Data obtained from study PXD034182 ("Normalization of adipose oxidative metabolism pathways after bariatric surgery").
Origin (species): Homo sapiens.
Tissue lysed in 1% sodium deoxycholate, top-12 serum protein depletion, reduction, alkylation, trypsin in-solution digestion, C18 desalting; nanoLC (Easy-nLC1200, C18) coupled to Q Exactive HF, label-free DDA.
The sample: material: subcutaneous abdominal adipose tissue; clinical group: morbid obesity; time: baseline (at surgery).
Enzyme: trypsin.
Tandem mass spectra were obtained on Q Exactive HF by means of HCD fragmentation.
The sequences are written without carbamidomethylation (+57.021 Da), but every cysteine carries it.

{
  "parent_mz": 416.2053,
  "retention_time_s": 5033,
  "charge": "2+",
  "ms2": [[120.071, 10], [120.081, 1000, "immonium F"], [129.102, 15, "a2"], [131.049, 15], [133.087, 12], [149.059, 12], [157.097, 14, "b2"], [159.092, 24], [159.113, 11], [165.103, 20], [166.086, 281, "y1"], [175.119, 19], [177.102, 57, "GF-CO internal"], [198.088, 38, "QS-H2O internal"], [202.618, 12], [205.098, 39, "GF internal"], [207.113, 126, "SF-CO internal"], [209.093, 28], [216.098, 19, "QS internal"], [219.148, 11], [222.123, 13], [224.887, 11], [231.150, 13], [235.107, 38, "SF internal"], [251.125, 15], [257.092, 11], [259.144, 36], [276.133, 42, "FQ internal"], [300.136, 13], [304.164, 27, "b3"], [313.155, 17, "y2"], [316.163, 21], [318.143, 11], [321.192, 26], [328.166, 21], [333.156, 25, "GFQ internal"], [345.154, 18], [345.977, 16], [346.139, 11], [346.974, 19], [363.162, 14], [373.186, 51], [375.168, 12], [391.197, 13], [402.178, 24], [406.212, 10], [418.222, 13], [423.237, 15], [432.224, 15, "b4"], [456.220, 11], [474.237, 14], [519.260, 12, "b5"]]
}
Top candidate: VGFQSFF
Match probability: 90%
Chemical formula: C42H54N8O10
Calculated monoisotopic mass: 830.3963 Da
Precursor mass error: -0.3 ppm
Cleavages seen: 5 of 6
Protein: Protein S100-A10 (S100A10, P60903)
Location: 67-73
Taxon: Homo sapiens
Observed mass: 830.396 Da
Cleavage: one end was not made by the enzyme
Order not shown by the fragments: V1-G2